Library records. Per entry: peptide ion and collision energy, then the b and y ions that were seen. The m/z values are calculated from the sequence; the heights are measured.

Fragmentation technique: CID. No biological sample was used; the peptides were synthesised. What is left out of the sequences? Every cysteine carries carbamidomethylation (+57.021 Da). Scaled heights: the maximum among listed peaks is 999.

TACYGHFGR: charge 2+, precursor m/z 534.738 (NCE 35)
(173.092 : 30) b2
(175.119 : 10) y1
(232.140 : 70) y2
(333.123 : 70) b3
(368.680 : 20) y6++
(379.209 : 170) y3
(448.695 : 999) y7++
(484.214 : 190) y8++
(496.186 : 20) b4
(516.268 : 150) y4
(573.289 : 440) y5
(690.266 : 90) b6
(736.353 : 430) y6
(837.335 : 70) b7
(894.356 : 20) b8
(896.383 : 240) y7

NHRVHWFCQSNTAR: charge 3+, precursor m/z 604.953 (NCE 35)
(175.119 : 10) y1
(246.156 : 20) y2
(252.109 : 30) b2
(322.672 : 50) b5++
(347.204 : 20) y3
(408.210 : 60) b3
(415.712 : 110) b6++
(418.688 : 30) y7++
(461.247 : 999) y4
(489.246 : 230) b7++
(492.222 : 30) y8++
(507.279 : 60) b4
(548.279 : 200) y5
(569.262 : 110) b8++
(585.261 : 130) y9++
(633.291 : 50) b9++
(644.338 : 310) b5
(653.791 : 100) y10++
(676.337 : 160) y6
(703.325 : 40) y11++
(733.828 : 20) b11++
(781.376 : 210) y12++
(784.352 : 30) b12++
(819.871 : 80) b13++
(830.417 : 40) b6
(836.368 : 400) y7
(977.485 : 20) b7
(983.436 : 210) y8
(1169.516 : 60) y9

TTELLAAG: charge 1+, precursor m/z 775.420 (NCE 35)
(332.145 : 30) b3
(444.282 : 10) y5
(445.229 : 60) b4
(558.313 : 140) b5
(573.324 : 20) y6
(629.350 : 410) b6
(674.372 : 20) y7
(700.388 : 999) b7

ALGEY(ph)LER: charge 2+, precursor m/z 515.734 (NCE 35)
(175.119 : 30) y1
(185.128 : 140) b2
(242.150 : 30) b3
(304.162 : 40) y2
(330.641 : 30) y4++
(371.193 : 50) b4
(417.246 : 40) y3
(423.673 : 749) y6++
(480.215 : 160) y7++
(614.222 : 20) b5
(660.275 : 200) y4
(727.306 : 30) b6
(789.318 : 70) y5
(846.339 : 999) y6
(856.349 : 30) b7

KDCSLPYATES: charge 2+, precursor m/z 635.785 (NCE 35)
(235.092 : 30) y2
(336.140 : 60) y3
(404.160 : 10) b3
(407.177 : 40) y4
(468.218 : 20) b8++
(491.192 : 30) b4
(518.742 : 80) b9++
(570.241 : 40) y5
(583.263 : 420) b10++
(604.276 : 999) b5
(667.293 : 799) y6
(701.329 : 20) b6
(780.377 : 30) y7
(864.392 : 120) b7
(867.409 : 10) y8
(935.429 : 270) b8
(1027.440 : 20) y9
(1036.477 : 180) b9
(1142.467 : 20) y10
(1165.519 : 10) b10

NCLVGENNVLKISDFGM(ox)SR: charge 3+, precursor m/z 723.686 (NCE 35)
(262.151 : 30) y2
(275.081 : 160) b2
(388.165 : 310) b3
(408.171 : 10) y7++
(409.186 : 20) y3
(464.713 : 20) y8++
(466.208 : 120) y4
(487.233 : 190) b4
(544.255 : 40) b5
(585.303 : 170) y10++
(613.276 : 310) y5
(621.319 : 120) b11++
(634.837 : 30) y11++
(673.297 : 70) b6
(677.861 : 70) b12++
(691.858 : 90) y12++
(728.303 : 30) y6
(748.880 : 40) y13++
(778.891 : 70) b14++
(787.340 : 50) b7
(813.401 : 110) y14++
(815.335 : 350) y7
(841.912 : 549) y15++
(852.425 : 60) b15++
(880.935 : 20) b16++
(891.446 : 999) y16++
(901.383 : 30) b8
(928.419 : 340) y8
(947.988 : 380) y17++
(954.453 : 60) b17++
(997.969 : 20) b18++
(1000.452 : 50) b9
(1028.004 : 20) y18++
(1113.536 : 30) b10
(1169.598 : 20) y10
(1241.631 : 10) b11

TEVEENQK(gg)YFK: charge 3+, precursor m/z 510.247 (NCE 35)
(229.126 : 20) y3++
(231.098 : 250) b2
(294.181 : 40) y2
(330.166 : 40) b3
(350.195 : 60) y4++
(414.224 : 10) y5++
(457.245 : 110) y3
(459.209 : 30) b4
(471.246 : 60) y6++
(535.767 : 30) y7++
(536.749 : 20) b8++
(588.251 : 20) b5
(600.288 : 150) y8++
(618.281 : 10) b9++
(649.822 : 999) y9++
(691.815 : 20) b10++
(699.382 : 70) y4
(702.294 : 20) b6
(714.344 : 80) y10++
(830.353 : 10) b7
(1070.526 : 20) y7

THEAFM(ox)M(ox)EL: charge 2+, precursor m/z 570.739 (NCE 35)
(239.114 : 40) b2
(261.145 : 20) y2
(367.152 : 10) b6++
(368.156 : 30) b3
(408.180 : 130) y3
(439.194 : 70) b4
(440.670 : 80) b7++
(505.191 : 999) b8++
(555.215 : 130) y4
(586.262 : 140) b5
(702.284 : 50) y5
(733.297 : 220) b6
(773.321 : 10) y6
(880.333 : 130) b7
(902.363 : 30) y7
(1009.375 : 80) b8